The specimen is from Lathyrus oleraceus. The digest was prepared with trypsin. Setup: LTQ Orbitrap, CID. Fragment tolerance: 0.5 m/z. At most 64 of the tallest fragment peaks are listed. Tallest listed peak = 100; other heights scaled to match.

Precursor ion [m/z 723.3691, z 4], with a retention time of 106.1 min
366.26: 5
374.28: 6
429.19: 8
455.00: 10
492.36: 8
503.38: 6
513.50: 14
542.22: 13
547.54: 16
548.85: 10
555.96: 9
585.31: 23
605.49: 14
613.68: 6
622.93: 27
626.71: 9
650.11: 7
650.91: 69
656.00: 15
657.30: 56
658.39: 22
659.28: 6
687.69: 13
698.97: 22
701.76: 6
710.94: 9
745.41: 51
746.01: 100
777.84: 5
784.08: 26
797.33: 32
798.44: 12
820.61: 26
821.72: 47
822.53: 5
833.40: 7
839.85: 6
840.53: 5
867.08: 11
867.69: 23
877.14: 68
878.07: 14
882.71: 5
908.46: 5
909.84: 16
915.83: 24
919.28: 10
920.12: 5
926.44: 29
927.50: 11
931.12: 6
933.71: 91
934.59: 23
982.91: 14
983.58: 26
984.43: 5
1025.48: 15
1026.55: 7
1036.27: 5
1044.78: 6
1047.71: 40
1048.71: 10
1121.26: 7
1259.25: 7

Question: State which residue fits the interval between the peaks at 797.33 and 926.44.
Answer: The gap comes to 129.11. The residue that fits is glutamate (E), residue mass 129.04.

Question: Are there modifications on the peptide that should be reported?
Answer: Negative.

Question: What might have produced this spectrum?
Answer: SGFHIDPYHGDRAADLLVEFFEKVK, 99%

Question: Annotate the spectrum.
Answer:
ion	m/z
y3	374.28
b4	429.19
y4	503.38
y8(2+)	513.50
b5	542.22
y14(3+) or b10(2+)	555.96
b11(2+)	613.68
b17(3+)	622.93
b18(3+)	656.00
b6	657.30
b6 13C	658.39
b19(3+)	698.97
y19(3+)	745.41
y6	797.33
y6 13C	798.44
b15(2+)	820.61
y21(3+)	821.72
b16(2+)	877.14
y7-H2O	908.46
y16(2+)	919.28
y7	926.44
y7 13C	927.50
b17(2+)	933.71
b18(2+)	982.91
y8	1025.48
y8 13C	1026.55
b9-H2O	1036.27
b19(2+)	1047.71
b20(2+)	1121.26
b22(2+)	1259.25

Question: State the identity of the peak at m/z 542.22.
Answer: m/z 542.22 represents b5, namely the first 5 residues (SGFHI), charge 1+.

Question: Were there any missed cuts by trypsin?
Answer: Total missed: 2 (after R12 and K23).

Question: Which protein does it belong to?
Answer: Sucrose synthase (Sus1, Q9T0M9, Pisum sativum), residues 706 to 730 (not unique: other genes encoding it, 1).

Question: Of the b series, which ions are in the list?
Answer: b4, b5, b6, b11, b15, b16, b17, b18, b19, b20 and b22.